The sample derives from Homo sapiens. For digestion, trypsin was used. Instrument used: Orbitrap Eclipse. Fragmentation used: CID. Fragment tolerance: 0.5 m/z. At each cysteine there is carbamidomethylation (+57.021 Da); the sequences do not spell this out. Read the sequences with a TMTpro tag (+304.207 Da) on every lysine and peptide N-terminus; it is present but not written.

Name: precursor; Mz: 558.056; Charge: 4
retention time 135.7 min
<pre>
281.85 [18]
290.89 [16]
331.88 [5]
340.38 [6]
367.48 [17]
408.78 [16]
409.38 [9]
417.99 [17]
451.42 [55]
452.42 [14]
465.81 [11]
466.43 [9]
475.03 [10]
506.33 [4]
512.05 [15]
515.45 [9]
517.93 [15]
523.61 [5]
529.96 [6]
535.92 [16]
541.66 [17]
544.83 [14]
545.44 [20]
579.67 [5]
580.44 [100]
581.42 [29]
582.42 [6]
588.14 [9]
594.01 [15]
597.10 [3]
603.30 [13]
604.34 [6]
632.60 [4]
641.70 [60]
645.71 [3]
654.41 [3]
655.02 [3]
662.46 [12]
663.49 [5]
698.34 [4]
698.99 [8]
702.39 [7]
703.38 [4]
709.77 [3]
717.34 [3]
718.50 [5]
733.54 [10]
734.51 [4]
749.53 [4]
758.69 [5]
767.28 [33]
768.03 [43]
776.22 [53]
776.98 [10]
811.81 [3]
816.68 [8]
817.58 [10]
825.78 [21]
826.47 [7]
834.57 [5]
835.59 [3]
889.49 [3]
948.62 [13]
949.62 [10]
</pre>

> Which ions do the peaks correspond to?
451.42 = y1 +K, 580.44 = y2 +E, 290.89 = y2^2, 641.70 = y8^2, 698.34 = y9^2 +N, 515.45 = b2 +PL, 662.46 = b3 +F, 733.54 = b4 +A, 834.57 = b5 +T, 948.62 = b6 +N, 523.61 = b7^2 +P, 597.10 = b8^2 +F, 654.41 = b9^2 +D, 718.50 = b10^2 +Q, 776.22 = b11^2 +D, 825.78 = b12^2 +V, 588.14 = b8-H2O^2, 767.28 = b11-H2O^2, 452.42 = y1 isotope, 581.42 = y2 isotope, 663.49 = b3 isotope, 734.51 = b4 isotope, 835.59 = b5 isotope, 949.62 = b6 isotope

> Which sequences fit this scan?
1. PLFATNPFDQDVEK	0.99

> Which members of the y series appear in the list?
y1, y2, y8 and y9.